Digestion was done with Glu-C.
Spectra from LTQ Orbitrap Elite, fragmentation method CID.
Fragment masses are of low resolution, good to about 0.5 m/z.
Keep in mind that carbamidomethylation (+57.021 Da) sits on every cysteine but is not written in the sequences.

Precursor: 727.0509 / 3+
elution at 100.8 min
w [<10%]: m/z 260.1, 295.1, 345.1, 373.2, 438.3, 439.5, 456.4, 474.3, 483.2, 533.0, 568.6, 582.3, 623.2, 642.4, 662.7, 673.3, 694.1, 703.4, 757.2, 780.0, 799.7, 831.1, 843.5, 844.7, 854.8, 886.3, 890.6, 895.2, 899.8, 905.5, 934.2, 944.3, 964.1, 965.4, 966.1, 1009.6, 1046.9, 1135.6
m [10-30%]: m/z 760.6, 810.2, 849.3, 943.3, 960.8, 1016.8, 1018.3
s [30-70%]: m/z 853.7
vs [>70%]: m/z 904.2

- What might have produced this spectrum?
  SGDITSVDQLVGRRIVTSFE, 0.99

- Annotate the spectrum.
  260.1 b3 | 345.1 a4 | 373.2 b4 | 533.0 y9++ | 760.6 y13++ | 799.7 b15++ | 810.2 y14++ | 849.3 b16++ | 853.7 y15++ | 886.3 b9-NH3 | 895.2 y16-H2O++ | 899.8 b17++ | 904.2 y16++ | 934.2 b18-H2O++ | 943.3 b18++ | 960.8 y17++ | 1016.8 b19++ | 1018.3 y18++

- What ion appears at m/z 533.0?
  The m/z 533.0 peak is y9++, meaning the last 9 residues (GRRIVTSFE), charge 2+.

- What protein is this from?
  ATP phosphoribosyltransferase (his1, P40373), residues 114 to 133.

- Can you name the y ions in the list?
  y9, y13, y14, y15, y16, y17 and y18.

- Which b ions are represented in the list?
  b3, b4, b15, b16, b17, b18 and b19.